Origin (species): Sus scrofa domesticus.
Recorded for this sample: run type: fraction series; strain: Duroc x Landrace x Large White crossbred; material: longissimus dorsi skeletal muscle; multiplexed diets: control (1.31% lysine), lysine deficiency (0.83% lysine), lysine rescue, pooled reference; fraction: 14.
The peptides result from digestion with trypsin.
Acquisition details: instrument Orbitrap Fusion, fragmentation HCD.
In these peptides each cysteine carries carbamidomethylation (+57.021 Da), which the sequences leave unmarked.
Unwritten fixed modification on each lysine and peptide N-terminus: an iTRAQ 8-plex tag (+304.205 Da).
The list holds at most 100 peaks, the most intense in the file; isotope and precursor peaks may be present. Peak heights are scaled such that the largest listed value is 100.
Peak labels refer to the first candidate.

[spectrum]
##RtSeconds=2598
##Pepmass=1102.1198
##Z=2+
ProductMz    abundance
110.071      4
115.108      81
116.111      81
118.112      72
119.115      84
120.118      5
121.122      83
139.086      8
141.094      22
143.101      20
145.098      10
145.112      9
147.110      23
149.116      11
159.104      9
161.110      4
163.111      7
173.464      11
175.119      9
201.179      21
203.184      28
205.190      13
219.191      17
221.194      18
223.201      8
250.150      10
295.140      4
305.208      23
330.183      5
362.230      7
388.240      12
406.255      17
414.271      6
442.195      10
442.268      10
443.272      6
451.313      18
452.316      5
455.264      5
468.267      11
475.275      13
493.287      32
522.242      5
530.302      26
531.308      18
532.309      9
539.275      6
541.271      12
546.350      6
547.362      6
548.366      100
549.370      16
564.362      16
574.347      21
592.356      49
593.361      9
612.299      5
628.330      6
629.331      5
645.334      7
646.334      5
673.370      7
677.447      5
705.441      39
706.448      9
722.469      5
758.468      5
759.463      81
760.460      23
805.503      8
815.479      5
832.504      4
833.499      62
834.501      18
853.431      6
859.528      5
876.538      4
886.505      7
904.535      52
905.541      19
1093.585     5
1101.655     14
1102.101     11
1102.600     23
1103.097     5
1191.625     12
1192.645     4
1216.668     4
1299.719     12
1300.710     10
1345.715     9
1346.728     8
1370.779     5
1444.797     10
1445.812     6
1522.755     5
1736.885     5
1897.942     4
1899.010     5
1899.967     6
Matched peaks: 451.313 is y1, 548.366 is y2, 759.463 is y4, 1299.719 is y9, 406.255 is b1, 493.287 is b2, 592.356 is b3, 705.441 is b4, 833.499 is b5, 904.535 is b6, 1216.668 is b9, 1345.715 is b10, 1444.797 is b11, 475.275 is b2-H2O, 574.347 is b3-H2O, 815.479 is b5-H2O, 564.362 is a3, 677.447 is a4, 805.503 is a5, 876.538 is a6, 305.208 is intact tag, 115.108 is reporter, 116.111 is reporter, 118.112 is reporter, 119.115 is reporter, 120.118 is reporter, 121.122 is reporter, 452.316 is y1 iso1, 549.370 is y2 iso1, 593.361 is b3 iso1, 706.448 is b4 iso1, 760.460 is y4 iso1, 834.501 is b5 iso1, 905.541 is b6 iso1, 1346.728 is b10 iso1, 1445.812 is b11 iso1
Possible sequences:
1. TSVIQAPSQEVPNPK - near certain, 99%
Mods: only the fixed ones | Molecular formula: C83[13C]14H163N25[15N]2O30 | Theoretical neutral mass: 2202.2470 Da | Cleavages seen: 11 of 14 | Order taken from the database: P7-Q9, P12-N13